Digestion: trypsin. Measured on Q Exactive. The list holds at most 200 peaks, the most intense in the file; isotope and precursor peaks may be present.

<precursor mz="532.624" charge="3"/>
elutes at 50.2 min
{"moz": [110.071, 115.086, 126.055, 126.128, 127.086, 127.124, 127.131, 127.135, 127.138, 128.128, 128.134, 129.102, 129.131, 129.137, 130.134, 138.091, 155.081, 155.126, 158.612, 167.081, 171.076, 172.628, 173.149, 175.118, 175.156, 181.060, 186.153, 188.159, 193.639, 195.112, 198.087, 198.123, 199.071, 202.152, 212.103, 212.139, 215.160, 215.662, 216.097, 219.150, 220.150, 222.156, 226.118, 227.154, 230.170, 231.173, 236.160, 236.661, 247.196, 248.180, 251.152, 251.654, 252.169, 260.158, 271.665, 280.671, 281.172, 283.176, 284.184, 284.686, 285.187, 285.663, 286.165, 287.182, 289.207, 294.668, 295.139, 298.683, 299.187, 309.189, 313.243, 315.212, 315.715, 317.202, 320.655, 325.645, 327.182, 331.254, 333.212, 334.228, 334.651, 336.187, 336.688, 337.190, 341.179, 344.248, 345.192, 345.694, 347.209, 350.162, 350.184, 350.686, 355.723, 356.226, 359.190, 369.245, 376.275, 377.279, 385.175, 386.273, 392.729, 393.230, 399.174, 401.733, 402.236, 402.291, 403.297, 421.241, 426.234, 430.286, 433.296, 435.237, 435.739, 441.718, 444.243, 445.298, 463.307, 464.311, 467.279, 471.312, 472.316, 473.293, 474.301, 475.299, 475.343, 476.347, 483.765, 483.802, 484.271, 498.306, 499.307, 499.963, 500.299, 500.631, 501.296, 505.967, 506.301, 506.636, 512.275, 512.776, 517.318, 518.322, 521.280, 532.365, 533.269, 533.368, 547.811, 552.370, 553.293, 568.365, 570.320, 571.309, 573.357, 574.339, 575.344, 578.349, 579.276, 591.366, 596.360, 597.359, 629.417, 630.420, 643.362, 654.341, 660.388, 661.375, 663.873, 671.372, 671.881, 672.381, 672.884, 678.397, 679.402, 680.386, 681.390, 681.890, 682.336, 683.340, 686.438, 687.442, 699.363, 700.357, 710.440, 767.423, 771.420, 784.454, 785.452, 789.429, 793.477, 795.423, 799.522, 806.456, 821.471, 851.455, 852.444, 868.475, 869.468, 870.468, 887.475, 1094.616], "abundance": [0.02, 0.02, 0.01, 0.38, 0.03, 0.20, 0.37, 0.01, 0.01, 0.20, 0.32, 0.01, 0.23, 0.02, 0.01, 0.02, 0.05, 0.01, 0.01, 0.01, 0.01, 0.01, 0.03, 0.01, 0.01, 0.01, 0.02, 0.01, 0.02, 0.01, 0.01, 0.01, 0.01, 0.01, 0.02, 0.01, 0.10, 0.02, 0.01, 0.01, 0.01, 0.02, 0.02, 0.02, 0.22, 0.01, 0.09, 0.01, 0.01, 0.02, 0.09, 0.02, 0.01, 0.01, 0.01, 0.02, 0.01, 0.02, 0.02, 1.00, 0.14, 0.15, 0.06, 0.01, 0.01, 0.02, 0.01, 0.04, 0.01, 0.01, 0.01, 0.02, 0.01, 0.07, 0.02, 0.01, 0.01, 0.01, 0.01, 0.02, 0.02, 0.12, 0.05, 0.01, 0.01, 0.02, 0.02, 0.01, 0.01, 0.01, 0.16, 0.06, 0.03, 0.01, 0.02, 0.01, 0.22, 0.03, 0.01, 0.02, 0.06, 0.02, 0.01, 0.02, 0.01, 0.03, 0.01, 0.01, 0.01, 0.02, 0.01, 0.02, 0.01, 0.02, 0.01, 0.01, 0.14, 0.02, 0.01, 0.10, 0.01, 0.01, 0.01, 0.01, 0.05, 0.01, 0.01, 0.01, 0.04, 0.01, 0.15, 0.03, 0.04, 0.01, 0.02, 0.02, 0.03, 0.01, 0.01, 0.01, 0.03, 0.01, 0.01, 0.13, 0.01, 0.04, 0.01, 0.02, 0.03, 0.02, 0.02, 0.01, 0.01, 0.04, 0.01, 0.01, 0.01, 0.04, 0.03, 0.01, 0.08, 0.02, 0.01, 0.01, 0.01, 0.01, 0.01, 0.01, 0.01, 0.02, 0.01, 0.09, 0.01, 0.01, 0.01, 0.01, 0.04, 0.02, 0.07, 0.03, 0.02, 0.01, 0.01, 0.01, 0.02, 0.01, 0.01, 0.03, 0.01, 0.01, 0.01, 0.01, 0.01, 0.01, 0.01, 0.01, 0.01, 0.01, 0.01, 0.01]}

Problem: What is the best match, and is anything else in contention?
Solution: [+229.1629]-RDS[+79.9663]ELGPGVK[+229.1629]
Confidence in the match: 99%
Lower-ranked matches: none

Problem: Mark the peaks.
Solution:
m/z 376.275: y(1)
m/z 475.343: y(2)
m/z 629.417: y(4)
m/z 315.212: y(4)²⁺
m/z 686.438: y(5)
m/z 799.522: y(6)
m/z 386.273: b(1)
m/z 193.639: b(1)²⁺
m/z 501.296: b(2)
m/z 251.152: b(2)²⁺
m/z 334.651: b(3)²⁺
m/z 399.174: b(4)²⁺
m/z 484.271: b(2)-NH3
m/z 570.320: b(3)-H3PO4
m/z 285.663: b(3)-H3PO4²⁺
m/z 325.645: b(3)-H2O²⁺
m/z 699.363: b(4)-H3PO4
m/z 350.184: b(4)-H3PO4²⁺
m/z 869.468: b(6)-H3PO4
m/z 435.237: b(6)-H3PO4²⁺
m/z 483.765: b(7)-H3PO4²⁺
m/z 512.275: b(8)-H3PO4²⁺
m/z 499.963: parent-H3PO4³⁺
m/z 212.103: int GPG
m/z 230.170: cleaved tag
m/z 126.128: reporter ion
m/z 127.124: reporter ion
m/z 127.131: reporter ion
m/z 127.135: reporter ion
m/z 127.138: reporter ion
m/z 128.128: reporter ion
m/z 128.134: reporter ion
m/z 129.131: reporter ion
m/z 129.137: reporter ion
m/z 130.134: reporter ion
m/z 231.173: cleaved tag isotope
m/z 251.654: b(2)²⁺ isotope
m/z 286.165: b(3)-H3PO4²⁺ isotope
m/z 315.715: y(4)²⁺ isotope
m/z 350.686: b(4)-H3PO4²⁺ isotope
m/z 377.279: y(1) isotope
m/z 435.739: b(6)-H3PO4²⁺ isotope
m/z 476.347: y(2) isotope
m/z 500.299: parent-H3PO4³⁺ isotope
m/z 500.631: parent-H3PO4³⁺ 2nd isotope
m/z 512.776: b(8)-H3PO4²⁺ isotope
m/z 630.420: y(4) isotope
m/z 687.442: y(5) isotope